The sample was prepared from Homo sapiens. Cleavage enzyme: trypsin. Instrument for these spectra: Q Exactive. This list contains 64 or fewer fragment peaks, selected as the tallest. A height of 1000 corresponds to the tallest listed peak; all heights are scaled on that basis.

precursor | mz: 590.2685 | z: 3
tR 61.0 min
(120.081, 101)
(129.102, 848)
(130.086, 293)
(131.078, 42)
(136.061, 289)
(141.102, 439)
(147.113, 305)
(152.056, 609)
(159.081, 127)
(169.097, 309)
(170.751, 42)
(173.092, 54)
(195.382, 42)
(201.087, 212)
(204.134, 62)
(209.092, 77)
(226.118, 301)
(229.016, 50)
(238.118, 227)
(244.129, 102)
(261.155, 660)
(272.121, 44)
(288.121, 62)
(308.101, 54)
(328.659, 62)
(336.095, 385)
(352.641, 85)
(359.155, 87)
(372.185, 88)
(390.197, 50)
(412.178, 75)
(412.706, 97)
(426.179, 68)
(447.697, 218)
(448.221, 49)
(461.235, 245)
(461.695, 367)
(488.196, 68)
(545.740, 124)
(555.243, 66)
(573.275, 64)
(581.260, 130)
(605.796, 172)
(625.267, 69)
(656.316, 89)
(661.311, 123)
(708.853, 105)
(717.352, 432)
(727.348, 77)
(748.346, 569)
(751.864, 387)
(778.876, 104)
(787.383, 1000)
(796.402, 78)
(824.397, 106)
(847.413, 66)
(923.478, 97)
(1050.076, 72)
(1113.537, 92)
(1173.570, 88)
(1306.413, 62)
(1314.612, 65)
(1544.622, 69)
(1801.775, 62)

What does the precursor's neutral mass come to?
With 1.00728 as the proton mass, (m/z − 1.00728) × 3 = 1767.784 Da.

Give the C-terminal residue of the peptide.
K, lysine.

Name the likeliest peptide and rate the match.
PAS[+79.9663]PDRFAVSAEAENK
Confidence: very strong, 99%

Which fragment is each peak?
147.11: y1
261.16: y2
390.20: y3
461.24: y4
661.31: y6
748.35: y7
847.41: y8
717.35: y13++
169.10: b2
336.10: b3
352.64: b6++
426.18: b7++
461.70: b8++
129.10: y1-H2O
130.09: y1-NH3
244.13: y2-NH3
372.19: y3-H2O
751.86: y14-H3PO4++
787.38: y15-H3PO4++
238.12: b3-H3PO4
824.40: b8-H3PO4
412.71: b8-H3PO4++
923.48: b9-H3PO4
545.74: b10-H2O++
581.26: b11-H2O++
605.80: b12-H3PO4++
141.10: a2
308.10: a3
173.09: int. AE-CO
201.09: int. AE
272.12: int. AEA
288.12: int. SAE
359.16: int. SAEA
120.08: imm F

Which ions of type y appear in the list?
y1, y2, y3, y4, y6, y7, y8 and y13.

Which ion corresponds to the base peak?
Peak at m/z 787.383, assigned y15-H3PO4++: the last 15 residues (ASPDRFAVSAEAENK), charge 2+ after loss of phosphoric acid.